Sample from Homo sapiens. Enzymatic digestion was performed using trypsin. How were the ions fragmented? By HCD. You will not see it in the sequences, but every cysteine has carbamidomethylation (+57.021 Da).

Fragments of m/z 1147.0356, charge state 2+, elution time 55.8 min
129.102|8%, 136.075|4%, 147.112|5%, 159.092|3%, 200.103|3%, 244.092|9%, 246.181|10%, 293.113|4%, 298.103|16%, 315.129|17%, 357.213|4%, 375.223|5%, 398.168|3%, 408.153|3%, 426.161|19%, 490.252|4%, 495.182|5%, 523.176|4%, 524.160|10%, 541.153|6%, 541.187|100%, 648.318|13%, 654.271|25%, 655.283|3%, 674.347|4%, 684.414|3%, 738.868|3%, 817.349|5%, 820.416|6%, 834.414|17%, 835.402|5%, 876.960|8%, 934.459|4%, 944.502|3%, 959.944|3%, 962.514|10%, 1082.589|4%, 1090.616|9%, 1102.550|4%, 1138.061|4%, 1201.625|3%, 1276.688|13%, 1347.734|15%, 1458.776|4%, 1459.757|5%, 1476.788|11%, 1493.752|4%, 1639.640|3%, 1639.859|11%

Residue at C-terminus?
Lysine (K)

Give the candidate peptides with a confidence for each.
1. [Gln->pyro-Glu]-QDAQDLYEAGEKKWGTDEVK (0.99)

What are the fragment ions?
129.102  y1-H2O
136.075  immonium Y
147.112  y1
159.092  immonium W
200.103  int(AQ)
244.092  int(QD)
246.181  y2
293.113  int(YE)
298.103  b3
315.129  int(DAQ)
357.213  y3-H2O
375.223  y3
398.168  a4
408.153  b4-H2O
426.161  b4
490.252  y4
523.176  b5-H2O
524.160  b5-NH3
541.187  b5
648.318  y6
654.271  b6
674.347  y12^2+
738.868  y13^2+
934.459  y16^2+
1201.625  y10-H2O

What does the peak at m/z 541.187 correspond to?
The ion at m/z 541.187 is b5, corresponding to the first 5 residues (QDAQD), charge 1+.

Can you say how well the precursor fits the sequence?
Compared with the calculated m/z (1147.0346), the error amounts to +0.9 ppm.

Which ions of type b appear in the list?
b3, b4, b5 and b6.

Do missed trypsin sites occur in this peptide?
Total missed: 2 (after K12 and K13).